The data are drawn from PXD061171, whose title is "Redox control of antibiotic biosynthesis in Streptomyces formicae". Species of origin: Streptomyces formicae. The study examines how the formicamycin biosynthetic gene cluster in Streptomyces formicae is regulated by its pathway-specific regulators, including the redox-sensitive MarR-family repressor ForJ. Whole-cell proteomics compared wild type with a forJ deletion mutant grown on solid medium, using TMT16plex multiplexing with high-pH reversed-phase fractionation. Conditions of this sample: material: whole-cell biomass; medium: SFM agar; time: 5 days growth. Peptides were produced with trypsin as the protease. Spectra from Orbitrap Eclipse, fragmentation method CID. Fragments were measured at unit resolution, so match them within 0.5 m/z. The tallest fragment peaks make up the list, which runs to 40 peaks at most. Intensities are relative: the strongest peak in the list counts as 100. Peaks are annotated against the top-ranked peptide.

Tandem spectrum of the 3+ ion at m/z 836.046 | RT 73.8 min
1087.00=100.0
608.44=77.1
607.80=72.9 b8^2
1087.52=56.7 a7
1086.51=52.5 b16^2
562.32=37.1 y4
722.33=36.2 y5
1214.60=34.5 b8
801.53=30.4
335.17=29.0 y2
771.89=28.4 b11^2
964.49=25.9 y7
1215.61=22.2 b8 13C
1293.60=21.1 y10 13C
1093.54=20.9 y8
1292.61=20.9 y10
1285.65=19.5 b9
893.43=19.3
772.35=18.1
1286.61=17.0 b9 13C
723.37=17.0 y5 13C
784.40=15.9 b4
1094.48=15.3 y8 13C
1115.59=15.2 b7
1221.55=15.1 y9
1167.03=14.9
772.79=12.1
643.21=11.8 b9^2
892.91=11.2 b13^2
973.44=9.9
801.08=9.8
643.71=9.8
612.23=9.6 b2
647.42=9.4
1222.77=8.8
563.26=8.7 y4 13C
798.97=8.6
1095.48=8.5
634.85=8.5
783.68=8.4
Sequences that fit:
1) (tmtpro)-FC(cam)ATC(cam)GNVAQEELC(cam)NIC(cam)R, probability 99%
PTMs: a TMTpro tag on the N-terminus, carbamidomethylation on C2, carbamidomethylation on C5, carbamidomethylation on C14 and carbamidomethylation on C17
Elemental formula: C95[13C]7H165N29[15N]2O34S4
Theoretical neutral mass: 2505.1194 Da
Backbone bonds with an ion: 10 of 17
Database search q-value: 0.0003
Neutral mass: 2505.116 Da
Residues whose order the peaks leave open: F1-C2, A3-T4, C5-N7, E12-L13, N15-I16, C17-R18